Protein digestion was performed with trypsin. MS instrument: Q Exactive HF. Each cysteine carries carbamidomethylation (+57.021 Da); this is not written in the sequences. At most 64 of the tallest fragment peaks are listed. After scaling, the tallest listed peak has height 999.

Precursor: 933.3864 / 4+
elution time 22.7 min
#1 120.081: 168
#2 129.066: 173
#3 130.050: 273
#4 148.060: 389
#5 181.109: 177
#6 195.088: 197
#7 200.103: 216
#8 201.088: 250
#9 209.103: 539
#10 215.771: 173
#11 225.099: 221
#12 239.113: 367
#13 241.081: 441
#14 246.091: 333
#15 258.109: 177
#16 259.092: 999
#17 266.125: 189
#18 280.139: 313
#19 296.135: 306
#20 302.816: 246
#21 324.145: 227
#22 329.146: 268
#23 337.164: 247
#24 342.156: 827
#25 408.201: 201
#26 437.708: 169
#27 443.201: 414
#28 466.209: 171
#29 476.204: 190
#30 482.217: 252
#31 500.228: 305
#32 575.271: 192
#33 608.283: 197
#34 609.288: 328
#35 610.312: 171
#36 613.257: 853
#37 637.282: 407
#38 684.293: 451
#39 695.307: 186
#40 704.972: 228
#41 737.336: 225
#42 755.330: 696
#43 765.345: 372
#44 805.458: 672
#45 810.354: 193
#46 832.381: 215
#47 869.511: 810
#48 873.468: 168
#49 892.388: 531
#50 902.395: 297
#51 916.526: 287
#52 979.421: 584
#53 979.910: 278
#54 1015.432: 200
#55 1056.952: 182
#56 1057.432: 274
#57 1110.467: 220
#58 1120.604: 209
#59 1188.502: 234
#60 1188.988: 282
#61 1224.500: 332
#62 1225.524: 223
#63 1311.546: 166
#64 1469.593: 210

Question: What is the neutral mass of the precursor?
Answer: Computed: 3729.516 Da. Method: (m/z − 1.00728) × 4.

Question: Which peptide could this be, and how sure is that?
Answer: FGHTGHGAHTGSNQTEHSDATMNMNMSHAAHAGAEE (very strong, 99%)

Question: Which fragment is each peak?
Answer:
immonium F: 120.081
GA internal: 129.066
y1-H2O: 130.050
y1: 148.060
AH-CO internal: 181.109
GH internal: 195.088
AGA internal: 200.103
AE internal: 201.088
AH internal: 209.103
HS internal: 225.099
HT internal: 239.113
MN internal: 246.091
GAE internal: 258.109
y2-H2O: 259.092
HGA internal: 266.125
HAA internal: 280.139
GHT internal: 296.135
b3-H2O: 324.145
AGAE internal: 329.146
AHAG internal: 337.164
b3: 342.156
b4: 443.201
y5: 476.204
b5-H2O: 482.217
b5: 500.228
a6: 609.288
y6: 613.257
b6: 637.282
y7: 684.293
b14²⁺: 695.307
y8: 755.330
b8: 765.345
b16²⁺: 810.354
y9: 892.388
b9: 902.395
y10: 979.421
b19²⁺: 979.910
b20²⁺: 1015.432
b21-H2O²⁺: 1056.952
b21-NH3²⁺: 1057.432
y11: 1110.467
b23²⁺: 1188.502
y12: 1224.500
y14: 1469.593

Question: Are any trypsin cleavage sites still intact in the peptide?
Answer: No, none.

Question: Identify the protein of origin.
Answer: Ubiquinol oxidase subunit 2 (cyoA, B4EU46, Proteus mirabilis), residues 281 to 316.

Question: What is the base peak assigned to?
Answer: m/z 259.092: y2-H2O, the last 2 residues (EE), charge 1+ after loss of water.